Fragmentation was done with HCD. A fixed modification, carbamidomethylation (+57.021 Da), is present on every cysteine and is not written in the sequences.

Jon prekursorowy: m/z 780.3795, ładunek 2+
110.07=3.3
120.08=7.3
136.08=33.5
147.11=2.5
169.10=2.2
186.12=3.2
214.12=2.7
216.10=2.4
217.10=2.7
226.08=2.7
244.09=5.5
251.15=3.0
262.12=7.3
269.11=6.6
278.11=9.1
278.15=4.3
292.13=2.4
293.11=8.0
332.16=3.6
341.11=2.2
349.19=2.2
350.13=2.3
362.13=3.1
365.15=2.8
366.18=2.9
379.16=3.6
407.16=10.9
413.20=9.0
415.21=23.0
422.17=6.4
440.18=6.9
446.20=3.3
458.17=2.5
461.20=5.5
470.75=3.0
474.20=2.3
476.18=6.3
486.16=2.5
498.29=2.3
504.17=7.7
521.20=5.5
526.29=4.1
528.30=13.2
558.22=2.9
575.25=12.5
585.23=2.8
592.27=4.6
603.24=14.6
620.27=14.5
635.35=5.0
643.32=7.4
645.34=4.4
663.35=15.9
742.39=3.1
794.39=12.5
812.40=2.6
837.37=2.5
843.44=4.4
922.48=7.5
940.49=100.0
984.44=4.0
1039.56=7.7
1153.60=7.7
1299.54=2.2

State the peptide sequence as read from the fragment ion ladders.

Precursor m/z = 780.3795, charge = 2+, neutral mass = 1558.744 Da.

y ladder, read from the C-terminal end, beginning with water plus a proton (19.018):
y1 147.11: +128.09 = K
y2 278.15: +131.04 = M
y3 415.21: +137.06 = H
y4 528.30: +113.09 = L/I
y5 643.32: +115.02 = D
y6 742.39: +99.07 = V
y7 843.44: +101.05 = T
y8 940.49: +97.05 = P
y9 1039.56: +99.07 = V
y10 1153.60: +114.04 = N
MH+ minus the last y ion: 406.15 = a stretch that the mass alone does not identify

b series | from N-terminus | start H+ (1.007):
b(n) 278.11: +277.10 = tentatively N + Y, order unknown
b(n) 407.16: +129.05 = E
b(n) 521.20: +114.04 = N
b(n) 620.27: +99.07 = V

Sequence with mass gaps: [277.10 Da]ENVPTVDLHMK. I and L are not distinguished.

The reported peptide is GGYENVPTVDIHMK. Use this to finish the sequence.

GGY accounts for the 277.10 gap (calc. 277.106).
Peptide mass: 1558.745 Da (calculated).

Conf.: firm, 99%
Peak assignments: 110.07: H immonium | 136.08: Y immonium | 147.11: y1 | 186.12: internal NV-CO | 214.12: internal NV | 216.10: internal EN-CO | 226.08: internal EN-H2O | 244.09: internal EN | 251.15: internal IH | 269.11: internal HM | 278.11: b3 | 278.15: y2 | 293.11: internal YE | 350.13: internal GYE | 366.18: internal DIH | 379.16: a4 | 407.16: b4 | 413.20: internal PTVD | 415.21: y3 | 470.75: y8^2+ | 504.17: b5-NH3 | 521.20: b5 | 526.29: internal PTVDI | 528.30: y4 | 592.27: a6 | 603.24: b6-NH3 | 620.27: b6 | 643.32: y5 | 663.35: internal PTVDIH | 742.39: y6 | 843.44: y7 | 922.48: y8-H2O | 940.49: y8 | 1039.56: y9 | 1153.60: y10